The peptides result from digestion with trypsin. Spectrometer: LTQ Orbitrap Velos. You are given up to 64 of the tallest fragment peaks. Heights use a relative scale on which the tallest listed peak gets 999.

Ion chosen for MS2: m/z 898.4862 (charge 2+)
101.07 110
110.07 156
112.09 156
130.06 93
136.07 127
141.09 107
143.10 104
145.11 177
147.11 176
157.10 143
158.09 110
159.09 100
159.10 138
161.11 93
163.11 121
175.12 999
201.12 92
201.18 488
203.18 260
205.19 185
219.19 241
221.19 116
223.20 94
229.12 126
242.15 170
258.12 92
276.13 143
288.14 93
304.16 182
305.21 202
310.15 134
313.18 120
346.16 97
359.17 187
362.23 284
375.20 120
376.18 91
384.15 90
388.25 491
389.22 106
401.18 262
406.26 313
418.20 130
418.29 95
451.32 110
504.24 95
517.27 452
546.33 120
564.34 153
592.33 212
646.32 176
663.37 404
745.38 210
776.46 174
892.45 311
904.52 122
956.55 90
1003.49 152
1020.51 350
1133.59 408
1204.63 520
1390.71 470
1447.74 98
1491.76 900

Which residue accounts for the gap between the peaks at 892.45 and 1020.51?
With a residue mass of 128.06, glutamine (Q) matches the gap of 128.06.

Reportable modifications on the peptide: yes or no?
Yes, this peptide has an iTRAQ 8-plex tag on the N-terminus.

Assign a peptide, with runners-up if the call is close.
[iTRAQ8plex]-TWAIQFVEVNER
Estimated confidence: very strong, 99%

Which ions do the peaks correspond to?
101.07 [imm(Q)], 112.09 [imm(R-NH3)], 158.09 [y1-NH3+], 159.09 [imm(W)], 175.12 [y1+], 201.12 [int. VE-CO], 229.12 [int. VE], 242.15 [int. IQ], 258.12 [int. WA], 276.13 [int. QF], 304.16 [y2+], 313.18 [int. AIQ], 375.20 [int. QFV], 376.18 [int. FVE], 389.22 [int. IQF], 401.18 [y3-NH3+], 406.26 [b1+], 418.20 [y3+], 504.24 [int. QFVE], 517.27 [y4+], 564.34 [a2+], 592.33 [b2+], 646.32 [y5+], 663.37 [b3+], 745.38 [y6+], 776.46 [b4+], 892.45 [y7+], 904.52 [b5+], 1003.49 [y8-NH3+], 1020.51 [y8+], 1133.59 [y9+], 1204.63 [y10+], 1390.71 [y11+]

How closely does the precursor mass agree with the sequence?
Theory gives m/z 898.4858; the error is then +0.4 ppm.

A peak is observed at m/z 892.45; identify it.
m/z 892.45 = y7+; the last 7 residues (FVEVNER), charge 1+.

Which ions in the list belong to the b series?
b1, b2, b3, b4 and b5.